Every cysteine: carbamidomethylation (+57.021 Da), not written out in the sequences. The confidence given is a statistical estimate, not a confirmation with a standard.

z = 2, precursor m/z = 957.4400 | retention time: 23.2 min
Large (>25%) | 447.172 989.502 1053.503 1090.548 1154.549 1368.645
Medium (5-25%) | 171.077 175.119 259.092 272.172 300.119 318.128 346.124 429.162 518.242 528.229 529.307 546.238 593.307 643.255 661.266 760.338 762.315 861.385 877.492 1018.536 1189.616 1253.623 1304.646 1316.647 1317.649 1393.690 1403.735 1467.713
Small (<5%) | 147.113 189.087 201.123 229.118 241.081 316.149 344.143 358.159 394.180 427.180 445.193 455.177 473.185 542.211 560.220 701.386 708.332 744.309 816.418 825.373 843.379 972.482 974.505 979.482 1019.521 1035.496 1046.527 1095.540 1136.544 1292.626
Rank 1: TSEEVDVTPTFDTM[Oxidation]GLR [0.99]
Molecular formula: C80H128N20O32S; Theoretical neutral mass: 1912.8724 Da; Error: -3.6 ppm; From protein: Eukaryotic initiation factor 4A-III (EIF4A3, P38919); Protein positions: 30-46; Species: Homo sapiens; Order taken from the database: T1-S2, P9-F11, T13-L16
Peak identities: 171.077: b2-H2O; 175.119: y1; 189.087: b2; 201.123: internal VT; 229.118: internal EV; 241.081: internal EE-H2O; 259.092: internal EE; 300.119: b3-H2O; 316.149: internal DVT; 318.128: b3; 344.143: internal EVD; 346.124: internal SEE; 358.159: internal EEV; 429.162: b4-H2O; 445.193: internal SEEV; 447.172: b4; 473.185: internal EEVD; 518.242: a5; 528.229: b5-H2O; 529.307: y5-CH4SO; 546.238: b5; 593.307: y5; 643.255: b6-H2O; 661.266: b6; 708.332: y6; 760.338: b7; 843.379: b8-H2O; 861.385: b8; 989.502: y9-CH4SO; 1035.496: y9-H2O; 1053.503: y9; 1090.548: y10-CH4SO; 1136.544: y10-H2O; 1154.549: y10; 1189.616: y11-CH4SO; 1253.623: y11; 1304.646: y12-CH4SO; 1368.645: y12; 1467.713: y13

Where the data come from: The sample was obtained from Homo sapiens. Conditions of this sample: run type: fraction series; strain: HEK293; material: cells; fraction: 04. Precursors were fragmented using HCD.